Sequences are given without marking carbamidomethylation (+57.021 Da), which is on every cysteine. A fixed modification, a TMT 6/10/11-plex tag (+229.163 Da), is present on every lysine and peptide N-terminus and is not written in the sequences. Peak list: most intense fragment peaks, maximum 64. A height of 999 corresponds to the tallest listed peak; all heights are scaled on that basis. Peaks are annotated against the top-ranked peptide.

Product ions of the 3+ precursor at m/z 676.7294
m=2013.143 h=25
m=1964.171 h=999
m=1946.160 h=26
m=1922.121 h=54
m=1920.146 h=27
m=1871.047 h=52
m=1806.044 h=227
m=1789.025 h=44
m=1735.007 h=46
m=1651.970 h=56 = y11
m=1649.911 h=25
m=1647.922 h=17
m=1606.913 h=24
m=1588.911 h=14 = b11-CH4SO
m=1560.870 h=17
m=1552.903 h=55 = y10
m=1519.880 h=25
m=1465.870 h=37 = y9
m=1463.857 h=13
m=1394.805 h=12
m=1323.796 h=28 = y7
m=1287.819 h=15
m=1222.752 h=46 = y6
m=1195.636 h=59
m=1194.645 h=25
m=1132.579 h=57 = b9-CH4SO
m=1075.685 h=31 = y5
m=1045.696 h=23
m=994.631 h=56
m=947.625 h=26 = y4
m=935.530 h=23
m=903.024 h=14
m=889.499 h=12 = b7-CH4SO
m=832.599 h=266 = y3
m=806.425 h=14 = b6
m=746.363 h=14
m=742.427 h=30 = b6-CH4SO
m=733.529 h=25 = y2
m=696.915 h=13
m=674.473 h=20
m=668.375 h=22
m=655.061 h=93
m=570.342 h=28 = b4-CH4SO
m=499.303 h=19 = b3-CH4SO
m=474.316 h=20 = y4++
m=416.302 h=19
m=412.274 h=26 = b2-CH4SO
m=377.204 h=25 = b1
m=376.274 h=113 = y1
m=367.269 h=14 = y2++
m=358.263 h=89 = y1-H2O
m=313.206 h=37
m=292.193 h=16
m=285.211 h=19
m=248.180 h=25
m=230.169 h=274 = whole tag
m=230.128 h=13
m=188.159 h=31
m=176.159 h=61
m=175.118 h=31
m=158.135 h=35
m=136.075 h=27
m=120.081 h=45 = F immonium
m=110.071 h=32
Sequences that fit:
1. M[Oxidation]VSAATFQDVKK, probability 0.99
Modifications: oxidation on M1 | Theoretical neutral mass: 2027.1694 Da | Backbone bonds with an ion: 10 of 11 | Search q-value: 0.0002 | From protein: ADF-H domain-containing protein (NEMVEDRAFT_v1g236923, A7S4X7) | Position in protein: 99-110 | Taxon: Nematostella vectensis

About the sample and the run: This sample is of Nematostella vectensis origin. Sample conditions: material: decellularized mesoglea (extracellular matrix). Enzyme used for proteolysis: trypsin. Data were collected on Q Exactive.